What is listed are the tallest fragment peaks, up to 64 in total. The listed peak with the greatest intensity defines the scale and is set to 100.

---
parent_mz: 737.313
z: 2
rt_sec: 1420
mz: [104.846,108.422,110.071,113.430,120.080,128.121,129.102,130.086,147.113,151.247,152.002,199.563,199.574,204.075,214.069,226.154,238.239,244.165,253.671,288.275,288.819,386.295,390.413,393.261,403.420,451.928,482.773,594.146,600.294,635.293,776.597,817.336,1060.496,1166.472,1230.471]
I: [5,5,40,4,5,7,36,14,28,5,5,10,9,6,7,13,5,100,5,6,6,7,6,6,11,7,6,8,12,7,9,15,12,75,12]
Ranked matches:
  HM(ox)EHIQC(cam)YDPK | probable
Modifications: oxidation on M2 and carbamidomethylation on C7
Molecular formula: C62H92N18O20S2
Monoisotopic mass: 1472.6177 Da
Intensity explained: 64%
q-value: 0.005
Protein: Glutamine synthetase (G4V9E4)
Observed mass: 1472.611 Da
Order not shown by the fragments: H1-E3, H4-D9
Ions assigned:
mz,ion
110.071,imm(H)
129.102,y1-H2O
130.086,y1-NH3
147.113,y1
226.154,y2-H2O
244.165,y2
1060.496,y8
1166.472,b9-CH4SO
1230.471,b9

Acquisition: The sample was sourced from Schistosoma mansoni. Conditions of this sample: material: esophageal fragment of adult worm; time: adult, 45 days after mouse infection. Peptides were produced with trypsin as the protease. Instrument used: Q Exactive HF.